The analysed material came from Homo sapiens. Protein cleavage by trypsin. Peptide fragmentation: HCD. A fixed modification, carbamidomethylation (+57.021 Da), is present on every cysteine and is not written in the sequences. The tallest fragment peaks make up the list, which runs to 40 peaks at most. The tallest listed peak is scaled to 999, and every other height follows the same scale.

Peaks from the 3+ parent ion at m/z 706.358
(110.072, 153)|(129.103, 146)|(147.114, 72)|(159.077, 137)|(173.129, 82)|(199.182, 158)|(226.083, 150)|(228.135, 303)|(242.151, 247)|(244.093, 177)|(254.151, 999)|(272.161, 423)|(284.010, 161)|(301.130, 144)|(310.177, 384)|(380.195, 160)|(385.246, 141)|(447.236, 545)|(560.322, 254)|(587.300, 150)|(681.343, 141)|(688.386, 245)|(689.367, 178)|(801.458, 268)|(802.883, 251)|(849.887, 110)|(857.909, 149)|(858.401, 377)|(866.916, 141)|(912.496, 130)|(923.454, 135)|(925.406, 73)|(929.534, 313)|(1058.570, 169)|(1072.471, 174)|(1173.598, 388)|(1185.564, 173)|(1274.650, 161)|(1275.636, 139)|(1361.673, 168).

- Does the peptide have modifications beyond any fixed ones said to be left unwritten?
  Yes, it has deamidation on N10.

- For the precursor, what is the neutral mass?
  2116.052 Da, from (m/z − 1.00728) × 3.

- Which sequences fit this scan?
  {"ASLLQNESTN[+0.9840]EQLQIHYK": "99%"}

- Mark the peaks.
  {"110.072": "immonium H", "129.103": "y(1)-H2O", "147.114": "y(1)", "159.077": "b(2)", "226.083": "int. NE-H2O", "242.151": "int. LQ", "244.093": "int. NE", "254.151": "b(3)-H2O", "272.161": "b(3)", "301.130": "int. HY", "310.177": "y(2)", "385.246": "b(4)", "447.236": "y(3)", "560.322": "y(4)", "587.300": "y(9)++", "681.343": "y(11)++", "688.386": "y(5)", "801.458": "y(6)", "802.883": "y(13)++", "857.909": "y(14)-H2O++", "858.401": "y(14)-NH3++", "866.916": "y(14)++", "912.496": "y(7)-NH3", "923.454": "y(15)++", "929.534": "y(7)", "1058.570": "y(8)", "1173.598": "y(9)", "1274.650": "y(10)", "1361.673": "y(11)"}

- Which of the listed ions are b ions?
  b2, b3 and b4.

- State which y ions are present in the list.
  y1, y2, y3, y4, y5, y6, y7, y8, y9, y10, y11, y13, y14 and y15.

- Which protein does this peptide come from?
  COP9 signalosome complex subunit 4 (COPS4, Q9BT78), residues 171 to 188.

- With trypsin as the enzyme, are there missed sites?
  No site was missed.